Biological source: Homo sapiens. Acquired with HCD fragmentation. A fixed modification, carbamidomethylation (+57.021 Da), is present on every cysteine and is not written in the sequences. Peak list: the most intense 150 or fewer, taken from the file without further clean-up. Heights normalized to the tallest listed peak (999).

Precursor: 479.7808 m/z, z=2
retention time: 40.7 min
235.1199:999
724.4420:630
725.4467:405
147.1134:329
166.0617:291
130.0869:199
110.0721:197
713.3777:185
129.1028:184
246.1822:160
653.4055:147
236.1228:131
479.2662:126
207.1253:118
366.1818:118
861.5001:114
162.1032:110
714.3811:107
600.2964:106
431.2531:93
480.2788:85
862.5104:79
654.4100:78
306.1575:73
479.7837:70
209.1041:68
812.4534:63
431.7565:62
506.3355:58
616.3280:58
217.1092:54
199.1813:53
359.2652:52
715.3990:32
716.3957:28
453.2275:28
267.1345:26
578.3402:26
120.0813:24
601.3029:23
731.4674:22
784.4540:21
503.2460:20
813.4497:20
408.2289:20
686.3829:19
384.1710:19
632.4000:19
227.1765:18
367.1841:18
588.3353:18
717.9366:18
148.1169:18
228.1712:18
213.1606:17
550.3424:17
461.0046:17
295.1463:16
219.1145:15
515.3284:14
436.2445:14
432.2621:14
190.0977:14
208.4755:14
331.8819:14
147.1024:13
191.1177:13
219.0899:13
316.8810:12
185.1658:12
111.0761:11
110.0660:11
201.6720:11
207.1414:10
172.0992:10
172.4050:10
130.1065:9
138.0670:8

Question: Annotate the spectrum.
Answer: y1 +K (147.1134), y2 +V (246.1822), y3 +L (359.2652), y4 +F (506.3355), y5 +F (653.4055), y6 +A (724.4420), y7 +H (861.5001), y7²⁺ (431.2531), b2 +PH (235.1199), b3 +A (306.1575), b4 +F (453.2275), b5 +F (600.2964), b6 +L (713.3777), b7 +V (812.4534), y1-H2O (129.1028), y1-NH3 (130.0869), y2-H2O (228.1712), b2-H2O (217.1092), a2 (207.1253), a7 (784.4540), precursor²⁺ (479.7837), int LV-CO (185.1658), int AF-CO (191.1177), int HA (209.1041), int LV (213.1606), int AF (219.1145), int FF (295.1463), int AFF (366.1818), int FFL (408.2289), int AFFL (479.2662), int HAFF (503.2460), immonium H (110.0721), immonium F (120.0813), immonium H iso1 (111.0761), y1-H2O iso1 (130.1065), y1 iso1 (148.1169), b2 iso1 (236.1228), int AFF iso1 (367.1841), y7²⁺ iso1 (431.7565), y7²⁺ iso2 (432.2621), b5 iso1 (601.3029), y5 iso1 (654.4100), b6 iso1 (714.3811), y6 iso1 (725.4467), b7 iso1 (813.4497), y7 iso1 (862.5104)

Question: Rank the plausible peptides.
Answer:
  PHAFFLVK (prob. 0.99)

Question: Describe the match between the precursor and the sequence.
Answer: The mass error is +3.6 ppm, as the calculated m/z is 479.7791.

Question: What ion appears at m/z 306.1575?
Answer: mz=306.1575; ion=b3; description=the first 3 residues (PHA), charge 1+